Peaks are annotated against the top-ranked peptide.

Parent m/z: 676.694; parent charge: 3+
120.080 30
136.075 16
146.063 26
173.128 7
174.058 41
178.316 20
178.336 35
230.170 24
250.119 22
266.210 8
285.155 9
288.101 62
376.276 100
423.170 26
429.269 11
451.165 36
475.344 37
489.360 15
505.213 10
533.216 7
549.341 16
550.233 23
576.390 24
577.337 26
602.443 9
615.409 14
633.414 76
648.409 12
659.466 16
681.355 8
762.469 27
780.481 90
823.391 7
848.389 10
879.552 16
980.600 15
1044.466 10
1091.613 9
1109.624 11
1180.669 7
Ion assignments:
y1	376.28
y2	475.34
y3	576.39
y4	633.41
y5	780.48
y6	879.55
y7	980.60
y9	1180.67
b1	174.06
b2	288.10
b3	451.17
b4	550.23
y4-H2O	615.41
y5-H2O	762.47
a1	146.06
a3	423.17
VGQ internal	285.16
imm F	120.08
imm Y	136.08
cleaved tag	230.17
Best hit: (+42.01)-MNYVGQLAETVFGTVK(+229.16)
Confidence in the match: 0.99
Mods: acetylation on the N-terminus and a TMT 6/10/11-plex tag on K16
Elemental formula: C89[13C]4H147N20[15N]O27S
Monoisotopic mass: 2027.0601 Da
Bonds covered: 12 of 15
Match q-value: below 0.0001
Protein: Phosphatidate phosphatase LPIN3 (LPIN3, Q9BQK8)
Protein positions: 1-16
Observed mass: 2027.060 Da

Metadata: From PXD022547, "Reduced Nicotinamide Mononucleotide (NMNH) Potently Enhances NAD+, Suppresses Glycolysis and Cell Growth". Taxon: Homo sapiens. Sample details: material: cultured cells. Digestion of the proteins employed trypsin. Fragmentation was carried out by HCD, with Orbitrap Fusion Lumos as the instrument.